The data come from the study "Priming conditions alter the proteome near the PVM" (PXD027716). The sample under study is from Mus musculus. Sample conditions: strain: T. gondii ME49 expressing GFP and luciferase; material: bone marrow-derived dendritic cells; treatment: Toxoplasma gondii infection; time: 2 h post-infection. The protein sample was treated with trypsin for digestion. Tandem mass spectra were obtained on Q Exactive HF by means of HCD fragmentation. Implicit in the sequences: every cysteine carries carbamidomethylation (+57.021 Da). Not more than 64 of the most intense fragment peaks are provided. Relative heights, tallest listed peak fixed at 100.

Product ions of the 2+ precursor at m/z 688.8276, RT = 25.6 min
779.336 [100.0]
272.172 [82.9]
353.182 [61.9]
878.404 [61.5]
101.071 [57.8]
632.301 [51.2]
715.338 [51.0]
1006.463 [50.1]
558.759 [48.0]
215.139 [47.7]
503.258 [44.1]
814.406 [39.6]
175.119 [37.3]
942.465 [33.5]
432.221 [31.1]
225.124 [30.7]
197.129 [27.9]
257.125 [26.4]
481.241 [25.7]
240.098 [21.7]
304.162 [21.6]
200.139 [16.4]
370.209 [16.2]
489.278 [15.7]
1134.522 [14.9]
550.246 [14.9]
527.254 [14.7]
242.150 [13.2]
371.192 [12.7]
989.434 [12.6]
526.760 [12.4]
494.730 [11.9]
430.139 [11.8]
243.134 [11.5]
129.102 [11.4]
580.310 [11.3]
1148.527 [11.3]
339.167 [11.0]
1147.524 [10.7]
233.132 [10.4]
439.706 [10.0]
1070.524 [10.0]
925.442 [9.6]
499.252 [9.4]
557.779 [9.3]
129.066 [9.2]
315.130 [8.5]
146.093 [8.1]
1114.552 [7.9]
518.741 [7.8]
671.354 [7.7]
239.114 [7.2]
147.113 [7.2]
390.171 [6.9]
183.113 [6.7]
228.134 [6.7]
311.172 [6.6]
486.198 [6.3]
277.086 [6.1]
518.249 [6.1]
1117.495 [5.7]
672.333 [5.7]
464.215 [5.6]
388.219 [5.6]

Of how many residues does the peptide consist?
Number of residues: 11.

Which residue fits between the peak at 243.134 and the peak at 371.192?
Peak-to-peak difference 128.058; matches glutamine (Q), residue mass 128.059.

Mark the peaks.
175.119 y1, 304.162 y2, 432.221 y3, 503.258 y4, 632.301 y5, 779.336 y6, 390.171 y6^2, 878.404 y7, 439.706 y7^2, 1006.463 y8, 1134.522 y9, 243.134 b2, 371.192 b3, 499.252 b4, 715.338 y6-CH4SO, 814.406 y7-CH4SO, 942.465 y8-CH4SO, 989.434 y8-NH3, 494.730 y8-H2O^2, 1070.524 y9-CH4SO, 1117.495 y9-NH3, 558.759 y9-H2O^2, 225.124 b2-H2O, 353.182 b3-H2O, 481.241 b4-H2O, 580.310 b5-H2O, 215.139 a2, 200.139 int(QV-CO), 228.134 int(QV), 242.150 int(LQ), 257.125 int(QQ), 277.086 int(M[Oxidation]E), 370.209 int(LQQ), 101.071 immonium Q

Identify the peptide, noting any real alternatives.
ELQQVM[Oxidation]EAQER (almost certain)

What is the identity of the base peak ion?
m/z 779.336 corresponds to y6, i.e. the last 6 residues (MEAQER), charge 1+.